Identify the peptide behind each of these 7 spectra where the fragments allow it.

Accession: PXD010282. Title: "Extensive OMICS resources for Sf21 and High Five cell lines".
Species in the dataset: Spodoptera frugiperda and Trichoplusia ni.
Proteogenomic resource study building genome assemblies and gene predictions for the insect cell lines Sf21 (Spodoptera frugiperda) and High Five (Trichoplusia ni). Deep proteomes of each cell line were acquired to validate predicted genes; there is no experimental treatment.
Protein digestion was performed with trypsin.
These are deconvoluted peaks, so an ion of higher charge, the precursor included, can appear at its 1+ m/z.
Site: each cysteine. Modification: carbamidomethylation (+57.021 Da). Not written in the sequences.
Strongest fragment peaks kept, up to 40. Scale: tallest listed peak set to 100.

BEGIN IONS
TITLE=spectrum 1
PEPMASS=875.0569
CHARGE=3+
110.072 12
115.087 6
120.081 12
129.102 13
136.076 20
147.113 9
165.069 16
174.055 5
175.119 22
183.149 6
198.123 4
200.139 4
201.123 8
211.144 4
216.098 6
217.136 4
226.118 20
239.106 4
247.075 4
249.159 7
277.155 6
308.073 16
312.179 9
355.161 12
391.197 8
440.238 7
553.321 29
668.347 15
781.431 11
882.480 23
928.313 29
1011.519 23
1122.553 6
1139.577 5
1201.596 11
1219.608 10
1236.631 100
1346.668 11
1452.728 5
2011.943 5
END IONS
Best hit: M(ox)CSW(diox)SLDMLSQPQETLDLQHR (favoured, 80%)
Marked peaks:
110.072 immonium H
175.119 y(1)
198.123 internal-QP-CO
201.123 internal-SL
216.098 internal-SQ
226.118 internal-QP
247.075 internal-DM
308.073 b(2)
312.179 y(2)
355.161 internal-PQE
440.238 y(3)
553.321 y(4)
668.347 y(5)
781.431 y(6)
882.480 y(7)
928.313 b(7)
1011.519 y(8)
1122.553 y(9)-NH3
1139.577 y(9)
1219.608 y(10)-NH3
1236.631 y(10)
1346.668 y(11)-H2O

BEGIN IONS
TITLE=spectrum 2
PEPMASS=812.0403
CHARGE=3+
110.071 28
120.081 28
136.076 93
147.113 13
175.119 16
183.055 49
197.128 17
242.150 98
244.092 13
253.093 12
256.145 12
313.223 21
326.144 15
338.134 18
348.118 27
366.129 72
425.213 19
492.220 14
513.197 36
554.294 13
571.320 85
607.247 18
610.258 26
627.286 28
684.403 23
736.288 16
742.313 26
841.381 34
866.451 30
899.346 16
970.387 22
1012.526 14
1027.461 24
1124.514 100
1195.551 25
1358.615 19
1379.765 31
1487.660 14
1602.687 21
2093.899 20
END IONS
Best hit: AGLVPDAAHDEYAPWVDW(diox)FSR (probable, 85%)
Theoretical neutral mass: 2433.1026 Da
Share of listed intensity explained: 55%
Marked peaks:
110.071 immonium H
120.081 immonium F
136.076 immonium Y
175.119 y(1)
197.128 internal-VP
242.150 b(3)
253.093 internal-HD
492.220 internal-PDAAH
607.247 internal-PDAAHD
610.258 y(4)-NH3
627.286 y(4)
742.313 y(5)
841.381 y(6)
1027.461 y(7)
1124.514 y(8)
1195.551 y(9)
1358.615 y(10)
1487.660 y(11)
1602.687 y(12)
2093.899 y(17)

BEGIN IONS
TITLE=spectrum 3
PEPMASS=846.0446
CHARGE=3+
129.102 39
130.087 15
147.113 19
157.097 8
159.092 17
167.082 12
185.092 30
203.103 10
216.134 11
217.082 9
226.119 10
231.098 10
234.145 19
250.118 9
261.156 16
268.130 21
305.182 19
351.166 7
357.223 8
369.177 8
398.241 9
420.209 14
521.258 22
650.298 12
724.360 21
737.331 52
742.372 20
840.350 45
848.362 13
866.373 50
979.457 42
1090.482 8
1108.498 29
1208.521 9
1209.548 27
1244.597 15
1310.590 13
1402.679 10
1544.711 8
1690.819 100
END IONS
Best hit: KSSLS(ph)EQPSTTTTELESETDASK (probable, 90%)
Theoretical neutral mass: 2535.1113 Da
Share of listed intensity explained: 71%
Marked peaks:
129.102 y(1)-H2O
130.087 y(1)-NH3
147.113 y(1)
157.097 internal-PS-CO
167.082 internal-PS-H2O
185.092 internal-PS
203.103 internal-TT
216.134 b(2)
217.082 internal-ES
226.119 internal-QP
231.098 internal-TE
234.145 y(2)
305.182 y(3)
398.241 b(4)-H2O
420.209 y(4)
521.258 y(5)
650.298 y(6)
737.331 y(7)
742.372 b(7)-H3PO4
840.350 b(7)
848.362 y(8)-H2O
866.373 y(8)
979.457 y(9)
1090.482 y(10)-H2O
1108.498 y(10)
1208.521 b(11)-H2O
1209.548 y(11)
1310.590 y(12)

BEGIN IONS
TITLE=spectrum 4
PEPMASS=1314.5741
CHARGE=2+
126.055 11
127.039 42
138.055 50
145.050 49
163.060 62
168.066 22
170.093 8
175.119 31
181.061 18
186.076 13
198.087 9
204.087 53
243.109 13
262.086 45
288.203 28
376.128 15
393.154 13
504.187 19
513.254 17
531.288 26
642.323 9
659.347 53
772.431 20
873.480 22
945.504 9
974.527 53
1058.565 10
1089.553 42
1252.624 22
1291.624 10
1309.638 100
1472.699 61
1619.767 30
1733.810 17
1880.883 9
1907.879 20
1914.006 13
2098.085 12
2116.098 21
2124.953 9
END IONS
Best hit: NM(ox)NQTDSSNFYGYDTTIQNELR at M+1 (secure, 99%)
Theoretical neutral mass: 2626.1242 Da
Share of listed intensity explained: 59%
Marked peaks:
175.119 y(1)
198.087 b(2)-CH4SO
243.109 internal-NQ
262.086 b(2)
288.203 y(2)
376.128 b(3)
504.187 b(4)
531.288 y(4)
642.323 y(5)-NH3
659.347 y(5)
772.431 y(6)
873.480 y(7)
974.527 y(8)
1089.553 y(9)
1252.624 y(10)
1291.624 y(11)-H2O
1309.638 y(11)
1472.699 y(12)
1619.767 y(13)
1733.810 y(14)
1907.879 y(16)

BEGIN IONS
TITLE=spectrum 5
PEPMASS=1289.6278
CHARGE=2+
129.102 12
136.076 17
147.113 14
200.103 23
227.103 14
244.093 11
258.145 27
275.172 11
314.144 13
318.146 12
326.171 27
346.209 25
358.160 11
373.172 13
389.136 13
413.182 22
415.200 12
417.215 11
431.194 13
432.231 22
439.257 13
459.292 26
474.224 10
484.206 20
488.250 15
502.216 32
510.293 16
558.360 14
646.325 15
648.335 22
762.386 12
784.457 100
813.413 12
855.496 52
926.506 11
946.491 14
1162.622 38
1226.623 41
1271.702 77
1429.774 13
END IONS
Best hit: IEDSGIMATACGTPGYVAPEVLAQK (probable, 90%)
Theoretical neutral mass: 2577.2455 Da
Share of listed intensity explained: 69%
Marked peaks:
129.102 y(1)-H2O
136.076 immonium Y
147.113 y(1)
200.103 internal-AQ
227.103 internal-PE
258.145 y(2)-NH3
275.172 y(2)
318.146 internal-PGY
326.171 internal-PEV
346.209 y(3)
358.160 b(3)
373.172 internal-DSGI
417.215 internal-IMAT
439.257 internal-PEVL
459.292 y(4)
474.224 a(5)
484.206 b(5)-H2O
488.250 internal-PGYVA
502.216 b(5)
510.293 internal-PEVLA
558.360 y(5)
784.457 y(7)
855.496 y(8)
1271.702 y(12)
1429.774 y(14)

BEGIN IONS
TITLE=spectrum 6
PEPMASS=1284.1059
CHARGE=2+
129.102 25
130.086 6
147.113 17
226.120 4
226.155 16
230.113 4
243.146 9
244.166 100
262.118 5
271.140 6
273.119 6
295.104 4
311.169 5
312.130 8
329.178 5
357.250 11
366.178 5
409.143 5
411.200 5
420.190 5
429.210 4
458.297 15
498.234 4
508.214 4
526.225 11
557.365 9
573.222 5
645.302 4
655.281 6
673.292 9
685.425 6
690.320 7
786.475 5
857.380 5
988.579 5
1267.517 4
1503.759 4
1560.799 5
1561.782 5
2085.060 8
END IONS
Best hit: GGGVSANFSNN(deam)GGSQQDTTTQVTIPK at M+1 (favoured, 75%) or GGGVSANFSN(deam)NGGSQQDTTTQVTIPK at M+1 (outside chance, 10%)
Marked peaks (first sequence):
129.102 y(1)-H2O
130.086 y(1)-NH3
147.113 y(1)
226.155 y(2)-H2O
230.113 internal-TQ
243.146 a(4)
244.166 y(2)
262.118 internal-NF
271.140 b(4)
273.119 internal-SAN
357.250 y(3)
411.200 b(6)-H2O
420.190 internal-SANF
429.210 b(6)
458.297 y(4)
526.225 b(7)-NH3
557.365 y(5)
673.292 b(8)-NH3
685.425 y(6)
690.320 b(8)
786.475 y(7)
1503.759 y(14)
1560.799 y(15)

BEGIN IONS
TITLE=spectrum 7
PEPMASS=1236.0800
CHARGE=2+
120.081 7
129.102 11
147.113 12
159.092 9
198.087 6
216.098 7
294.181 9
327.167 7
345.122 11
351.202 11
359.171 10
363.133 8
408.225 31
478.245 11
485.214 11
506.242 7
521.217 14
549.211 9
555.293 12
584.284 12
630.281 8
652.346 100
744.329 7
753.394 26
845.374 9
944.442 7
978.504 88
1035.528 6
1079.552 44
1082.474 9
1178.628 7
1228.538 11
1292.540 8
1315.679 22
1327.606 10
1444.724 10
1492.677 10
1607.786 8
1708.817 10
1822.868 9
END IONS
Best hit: AGSM(ox)WVNTYEHVTPQTPFGGFK at M+1 (secure, 99%)
Theoretical neutral mass: 2469.1423 Da
Share of listed intensity explained: 88%
Marked peaks:
120.081 immonium F
129.102 y(1)-H2O
147.113 y(1)
159.092 immonium W
198.087 b(3)-H2O
216.098 b(3)
294.181 y(2)
327.167 internal-TPQ
345.122 b(4)-H2O
351.202 y(3)
359.171 internal-PFGG
363.133 b(4)
408.225 y(4)
485.214 b(5)-CH4SO
506.242 internal-PFGGF
521.217 a(5)
549.211 b(5)
555.293 y(5)
584.284 b(6)-CH4SO
652.346 y(6)
753.394 y(7)
978.504 y(9)
1079.552 y(10)
1178.628 y(11)
1228.538 b(11)-CH4SO
1292.540 b(11)
1315.679 y(12)
1327.606 b(12)-CH4SO
1444.724 y(13)
1607.786 y(14)
1822.868 y(16)